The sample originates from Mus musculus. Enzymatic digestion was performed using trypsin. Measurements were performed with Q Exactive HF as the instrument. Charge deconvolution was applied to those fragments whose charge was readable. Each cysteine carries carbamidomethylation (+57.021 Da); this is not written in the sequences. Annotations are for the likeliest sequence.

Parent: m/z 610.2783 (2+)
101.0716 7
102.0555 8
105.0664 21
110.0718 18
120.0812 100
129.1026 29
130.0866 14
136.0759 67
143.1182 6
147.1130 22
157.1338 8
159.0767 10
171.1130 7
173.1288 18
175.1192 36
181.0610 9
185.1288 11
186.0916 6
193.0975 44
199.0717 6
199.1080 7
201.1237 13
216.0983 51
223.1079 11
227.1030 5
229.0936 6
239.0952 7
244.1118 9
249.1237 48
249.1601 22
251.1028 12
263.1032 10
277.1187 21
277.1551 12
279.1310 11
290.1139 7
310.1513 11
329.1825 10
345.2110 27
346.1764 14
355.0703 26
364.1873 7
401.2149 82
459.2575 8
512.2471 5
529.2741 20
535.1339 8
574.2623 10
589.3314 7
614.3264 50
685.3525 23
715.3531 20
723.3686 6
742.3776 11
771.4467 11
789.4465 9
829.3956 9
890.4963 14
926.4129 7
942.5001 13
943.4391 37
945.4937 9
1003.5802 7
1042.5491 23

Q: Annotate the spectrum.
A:
120.0812 → imm. F
401.2149 → y3+
249.1237 → a2+
943.4391 → y7+
175.1192 → y1+
277.1187 → b2+
715.3531 → y5+
529.2741 → y4+
829.3956 → y6+
102.0555 → imm. E
926.4129 → y7-NH3+
101.0716 → imm. Q
512.2471 → y4-NH3+

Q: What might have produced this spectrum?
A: FENNWQPER (confidence 99%)

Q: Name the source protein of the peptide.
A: RNA-binding protein FXR1 (Fxr1, Q61584), residues 32 to 40; it is shared, with other genes numbering 1.

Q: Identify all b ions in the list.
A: b2.

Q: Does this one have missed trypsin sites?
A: Zero missed sites.

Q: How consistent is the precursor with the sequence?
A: Computed m/z 610.2782, giving +0.2 ppm error.